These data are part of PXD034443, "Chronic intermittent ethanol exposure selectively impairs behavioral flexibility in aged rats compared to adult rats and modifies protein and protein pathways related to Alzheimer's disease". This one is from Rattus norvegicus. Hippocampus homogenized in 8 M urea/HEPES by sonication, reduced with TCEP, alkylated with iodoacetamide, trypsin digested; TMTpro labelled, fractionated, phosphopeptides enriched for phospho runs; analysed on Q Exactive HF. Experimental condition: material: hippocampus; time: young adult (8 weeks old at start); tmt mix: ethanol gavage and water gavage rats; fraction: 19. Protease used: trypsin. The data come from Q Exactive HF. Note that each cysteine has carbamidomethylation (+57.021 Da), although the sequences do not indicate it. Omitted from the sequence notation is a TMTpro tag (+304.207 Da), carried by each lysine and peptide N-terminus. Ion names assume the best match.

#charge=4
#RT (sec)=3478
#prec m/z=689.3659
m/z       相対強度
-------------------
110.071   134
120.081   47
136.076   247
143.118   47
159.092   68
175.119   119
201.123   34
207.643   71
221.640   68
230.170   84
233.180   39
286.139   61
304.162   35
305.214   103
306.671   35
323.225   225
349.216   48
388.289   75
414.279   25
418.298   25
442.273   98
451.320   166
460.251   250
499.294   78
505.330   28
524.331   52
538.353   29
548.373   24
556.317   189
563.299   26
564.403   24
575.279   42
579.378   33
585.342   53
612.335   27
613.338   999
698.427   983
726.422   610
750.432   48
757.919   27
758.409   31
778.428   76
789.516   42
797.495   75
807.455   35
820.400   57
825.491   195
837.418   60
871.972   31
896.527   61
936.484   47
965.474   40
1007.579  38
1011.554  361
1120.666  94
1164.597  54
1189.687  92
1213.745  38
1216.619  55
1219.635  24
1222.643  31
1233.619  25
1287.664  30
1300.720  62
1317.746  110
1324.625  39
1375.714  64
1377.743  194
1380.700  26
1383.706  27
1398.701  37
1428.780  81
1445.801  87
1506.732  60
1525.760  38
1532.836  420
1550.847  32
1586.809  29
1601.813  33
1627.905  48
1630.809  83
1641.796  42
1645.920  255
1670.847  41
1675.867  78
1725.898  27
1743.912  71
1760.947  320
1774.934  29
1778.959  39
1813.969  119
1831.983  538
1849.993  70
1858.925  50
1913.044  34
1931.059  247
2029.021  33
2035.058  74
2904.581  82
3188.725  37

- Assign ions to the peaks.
  175.12 y1 +R, 304.16 y2 +E, 460.25 y4 +GV, 575.28 y5 +D, 1007.58 y6 +K, 1120.67 y7 +L, 1287.66 y8 +S(+79.97), 1630.81 y11 +SQQ, 1858.93 y13 +DL, 2029.02 y15 +VA, 442.27 b1 +H, 221.64 b1++, 499.29 b2 +G, 556.32 b3 +G, 613.34 b4 +G, 726.42 b5 +I, 825.49 b6 +V, 896.53 b7 +A, 1011.55 b8 +D, 1189.69 y8-H3PO4, 1317.75 y9-H3PO4, 1398.70 y9-NH3, 1445.80 y10-H3PO4, 1525.76 y10-H2O, 1532.84 y11-H3PO4, 1645.92 y12-H3PO4, 1725.90 y12-H2O, 1760.95 y13-H3PO4, 1831.98 y14-H3PO4, 1931.06 y15-H3PO4, 414.28 a1, 585.34 a4, 698.43 a5, 797.50 a6, 201.12 int. LS, 286.14 int. VAD, 110.07 H immonium, 305.21 cleaved tag

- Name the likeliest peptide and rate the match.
  HGGGIVADLSQQS(+79.97)LKDGVER
Confidence in the match: 99%

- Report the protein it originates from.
  Protein phosphatase 1 regulatory subunit 7 (Ppp1r7, Q5HZV9), residues 35 to 54 (other genes whose proteins hold it: 1).

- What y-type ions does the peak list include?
  y1, y2, y4, y5, y6, y7, y8, y11, y13 and y15.

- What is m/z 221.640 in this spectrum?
  m/z 221.640 is assigned as b1++, that is, the first residue (H), charge 2+.